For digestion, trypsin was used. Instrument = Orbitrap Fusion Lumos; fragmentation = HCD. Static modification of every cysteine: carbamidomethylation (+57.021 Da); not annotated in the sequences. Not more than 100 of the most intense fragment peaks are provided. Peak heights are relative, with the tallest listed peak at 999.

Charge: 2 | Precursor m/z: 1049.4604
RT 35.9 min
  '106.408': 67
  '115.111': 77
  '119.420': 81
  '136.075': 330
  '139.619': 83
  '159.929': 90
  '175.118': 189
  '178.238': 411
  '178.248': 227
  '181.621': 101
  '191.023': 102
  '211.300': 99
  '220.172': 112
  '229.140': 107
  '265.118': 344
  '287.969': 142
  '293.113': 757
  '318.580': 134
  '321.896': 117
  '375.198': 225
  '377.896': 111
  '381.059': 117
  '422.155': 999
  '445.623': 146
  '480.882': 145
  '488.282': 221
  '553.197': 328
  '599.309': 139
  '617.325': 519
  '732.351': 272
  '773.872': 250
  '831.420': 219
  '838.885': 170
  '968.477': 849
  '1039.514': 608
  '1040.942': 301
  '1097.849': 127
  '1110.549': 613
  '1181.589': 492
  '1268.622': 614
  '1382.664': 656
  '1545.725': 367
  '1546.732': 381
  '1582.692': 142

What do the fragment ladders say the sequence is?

Neutral mass 2096.906 Da (precursor m/z 1049.4604, 2+).

y ions in order from the C-terminus, measured from water plus a proton (19.018):
y1 175.118: +156.100 = R
y3 375.198: +200.080 = a gap that could be A + E
y4 488.282: +113.084 = L/I
y5 617.325: +129.043 = E
y6 732.351: +115.026 = D
y7 831.420: +99.069 = V
y8 968.477: +137.057 = H
y9 1039.514: +71.037 = A
y10 1110.549: +71.035 = A
y11 1181.589: +71.040 = A
y12 1268.622: +87.033 = S
y13 1382.664: +114.042 = N
y14 1545.725: +163.061 = Y
From: last y ion; to: whole peptide (MH+); difference: 552.19 = a gap, not read here

b series, N-terminal end first, starting from the mass of a proton (1.007):
b2 293.113: +292.106 = a gap that could be E + Y
b3 422.155: +129.042 = E
b4 553.197: +131.042 = M

Together the steps give <292.106>EMYNSAAAHVDEL<200.080>R, with each open stretch written as its mass. Any L could be I.

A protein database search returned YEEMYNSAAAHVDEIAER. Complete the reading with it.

Gap 292.106 -> YE (292.106)
Gap 200.080 -> AE (200.080)
Calculated mass 2096.911 Da; observed 2096.906 Da.

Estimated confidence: high, 99%
What each peak is:
immonium Y	136.075
y1	175.118
a2	265.118
b2	293.113
y3	375.198
b3	422.155
y4	488.282
b4	553.197
y5-H2O	599.309
y5	617.325
y6	732.351
y7	831.420
y15^2	838.885
y8	968.477
y9	1039.514
precursor-NH3^2	1040.942
y10	1110.549
y11	1181.589
y12	1268.622
y13	1382.664
y14	1545.725
y14 isotope	1546.732